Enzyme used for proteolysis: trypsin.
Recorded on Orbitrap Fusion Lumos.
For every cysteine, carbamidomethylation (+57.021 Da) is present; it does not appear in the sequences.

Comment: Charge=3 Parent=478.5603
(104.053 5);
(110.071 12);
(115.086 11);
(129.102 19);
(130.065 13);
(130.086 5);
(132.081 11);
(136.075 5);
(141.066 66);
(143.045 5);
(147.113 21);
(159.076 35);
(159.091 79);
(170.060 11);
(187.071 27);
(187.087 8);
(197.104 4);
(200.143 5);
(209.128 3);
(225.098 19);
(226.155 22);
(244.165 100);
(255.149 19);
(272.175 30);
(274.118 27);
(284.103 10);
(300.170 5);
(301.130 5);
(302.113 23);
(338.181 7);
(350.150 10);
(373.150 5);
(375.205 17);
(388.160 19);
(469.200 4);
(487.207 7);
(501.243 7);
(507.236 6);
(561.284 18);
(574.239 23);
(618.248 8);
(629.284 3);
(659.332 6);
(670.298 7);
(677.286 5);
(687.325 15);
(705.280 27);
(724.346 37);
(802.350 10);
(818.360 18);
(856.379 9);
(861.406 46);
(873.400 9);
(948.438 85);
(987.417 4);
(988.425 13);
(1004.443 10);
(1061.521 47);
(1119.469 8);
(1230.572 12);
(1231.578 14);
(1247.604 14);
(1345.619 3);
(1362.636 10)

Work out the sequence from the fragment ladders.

With a charge of 3+, the precursor at m/z 478.5603 amounts to 1432.659 Da as a neutral molecule.

y ladder, read from the C-terminal end, beginning with water plus a proton (19.018):
y1 147.113: +128.095 = K
y2 244.165: +97.052 = P
y3 375.205: +131.040 = M
y4 561.284: +186.079 = W
y5 724.346: +163.062 = Y
y6 861.406: +137.060 = H
y7 948.438: +87.032 = S
y8 1061.521: +113.083 = L/I
y9 1247.604: +186.083 = W
y10 1362.636: +115.032 = D
Between the last y ion and the whole peptide (MH+): 71.03 = A

From a start of one proton (1.007), the b ions read from the N-terminal end:
b? 187.071: +186.064 = possibly W, or A + D, or E + G
b? 373.150: +186.079 = W

ADWLSHYWMPK matches; calculated mass 1432.660 Da. The ladders do not distinguish L from I.

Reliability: confident, 99%
Annotated peaks: 104.053 imm(M) | 110.071 imm(H) | 129.102 y1-18 | 130.086 y1-17 | 136.075 imm(Y) | 147.113 y1 | 159.076 a2 | 159.091 imm(W) | 187.071 b2 | 197.104 internal-SH-28 | 225.098 internal-SH | 226.155 y2-18 | 244.165 y2 | 272.175 internal-WL-28 | 274.118 internal-DW-28 | 300.170 internal-WL | 301.130 internal-HY | 302.113 internal-DW | 338.181 internal-LSH | 350.150 internal-YW | 373.150 b3 | 375.205 y3 | 388.160 internal-SHY | 487.207 internal-HYW | 501.243 internal-LSHY | 561.284 y4 | 574.239 internal-SHYW | 618.248 internal-HYWM | 724.346 y5 | 861.406 y6 | 948.438 y7 | 1061.521 y8 | 1230.572 y9-17 | 1231.578 y9-17 iso1 | 1247.604 y9 | 1362.636 y10